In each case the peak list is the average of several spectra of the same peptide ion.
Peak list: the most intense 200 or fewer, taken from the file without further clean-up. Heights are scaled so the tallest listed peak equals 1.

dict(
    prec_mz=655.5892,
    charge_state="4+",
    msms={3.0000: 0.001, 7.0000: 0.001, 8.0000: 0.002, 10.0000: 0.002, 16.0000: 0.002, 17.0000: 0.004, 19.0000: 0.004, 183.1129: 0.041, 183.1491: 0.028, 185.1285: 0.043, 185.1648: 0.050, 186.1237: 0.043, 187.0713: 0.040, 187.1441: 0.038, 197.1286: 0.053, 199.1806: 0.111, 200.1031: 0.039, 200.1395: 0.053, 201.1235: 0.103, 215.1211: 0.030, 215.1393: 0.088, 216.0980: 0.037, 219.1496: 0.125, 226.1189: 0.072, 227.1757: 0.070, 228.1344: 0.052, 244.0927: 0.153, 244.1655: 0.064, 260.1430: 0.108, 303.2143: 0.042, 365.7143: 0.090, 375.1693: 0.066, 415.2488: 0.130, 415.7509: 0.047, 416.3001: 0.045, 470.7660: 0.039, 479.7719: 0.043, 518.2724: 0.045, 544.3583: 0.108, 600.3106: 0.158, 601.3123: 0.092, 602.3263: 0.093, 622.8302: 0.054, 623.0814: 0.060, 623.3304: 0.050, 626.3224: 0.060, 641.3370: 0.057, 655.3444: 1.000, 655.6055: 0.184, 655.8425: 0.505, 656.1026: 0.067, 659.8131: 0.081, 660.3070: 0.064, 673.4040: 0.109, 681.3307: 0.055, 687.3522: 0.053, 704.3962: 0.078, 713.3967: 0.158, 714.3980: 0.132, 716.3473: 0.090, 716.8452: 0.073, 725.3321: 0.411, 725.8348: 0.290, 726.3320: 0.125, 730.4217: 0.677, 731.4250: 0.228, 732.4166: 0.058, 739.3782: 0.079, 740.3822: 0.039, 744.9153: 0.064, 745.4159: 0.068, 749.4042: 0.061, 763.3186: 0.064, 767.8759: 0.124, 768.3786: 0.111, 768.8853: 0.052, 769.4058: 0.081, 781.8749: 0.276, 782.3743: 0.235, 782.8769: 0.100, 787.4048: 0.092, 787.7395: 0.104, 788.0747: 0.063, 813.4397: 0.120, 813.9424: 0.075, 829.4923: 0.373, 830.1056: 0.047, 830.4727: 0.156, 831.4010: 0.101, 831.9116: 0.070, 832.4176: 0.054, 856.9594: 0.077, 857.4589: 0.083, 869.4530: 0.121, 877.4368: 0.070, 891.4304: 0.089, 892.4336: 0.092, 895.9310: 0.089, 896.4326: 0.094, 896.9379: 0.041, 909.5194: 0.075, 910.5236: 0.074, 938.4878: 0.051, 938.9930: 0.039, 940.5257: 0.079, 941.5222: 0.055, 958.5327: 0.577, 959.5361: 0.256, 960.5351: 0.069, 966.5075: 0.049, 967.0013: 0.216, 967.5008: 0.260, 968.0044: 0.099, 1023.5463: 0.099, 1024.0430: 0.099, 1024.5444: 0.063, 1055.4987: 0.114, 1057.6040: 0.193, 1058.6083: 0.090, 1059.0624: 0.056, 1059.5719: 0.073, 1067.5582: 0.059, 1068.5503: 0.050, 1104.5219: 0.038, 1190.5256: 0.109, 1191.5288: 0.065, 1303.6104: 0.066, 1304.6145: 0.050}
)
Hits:
* MKDGAALGYSHGFNIVEVGEQIRK | near certain
Modified residues: none
Explained intensity: 59%
Bond coverage: 19 of 23
From protein: Ketol-acid reductoisomerase (NADP(+)) (ilvC, P05793)
Assigned peaks:
730.4217	y6
958.5327	y8
725.3321	b14^2
829.4923	y7
725.8348	b14^2 M+1
781.8749	b15^2
967.5008	y17^2 M+1
959.5361	y8 M+1
782.3743	b15^2 M+1
731.4250	y6 M+1
967.0013	y17^2
1057.6040	y9
713.3967	y6-17
244.0927	internal DGA
714.3980	y6-17 M+1
415.2488	y7^2
726.3320	b14^2 M+2
813.4397	y14^2
673.4040	y5
260.1430	b2
544.3583	y4
787.7395	y22^3 M+1
831.4010	b16^2
782.8769	b15^2 M+2
968.0044	y17^2 M+2
1023.5463	y18^2
1024.0430	y18^2 M+1
896.4326	b17^2 M+1
787.4048	y22^3
1058.6083	y9 M+1
365.7143	y6^2
895.9310	b17^2
857.4589	y15^2 M+1
940.5257	y8-18
856.9594	y15^2
813.9424	y14^2 M+1
1059.5719	y19^2 M+1
831.9116	b16^2 M+1
960.5351	y8 M+2
745.4159	y13^2 M+1
375.1693	b3
744.9153	y13^2
1024.5444	y18^2 M+2
788.0747	y22^3 M+2
623.0814	y23^4 M+1
732.4166	y6 M+2
1059.0624	y19^2
941.5222	y8-18 M+1
622.8302	y23^4
832.4176	b16^2 M+2
200.1395	y3-17^2
687.3522	b7
228.1344	internal NI
938.4878	y16^2
623.3304	y23^4 M+2
415.7509	y7^2 M+1
830.1056	y23^3
416.3001	y3
185.1285	internal AL
479.7719	y8^2
303.2143	y2
896.9379	b17^2 M+2
187.0713	internal GE
938.9930	y16^2 M+1
200.1031	internal GAA
470.7660	y8-18^2

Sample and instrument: Sample organism: Escherichia coli. Fragmentation method: HCD.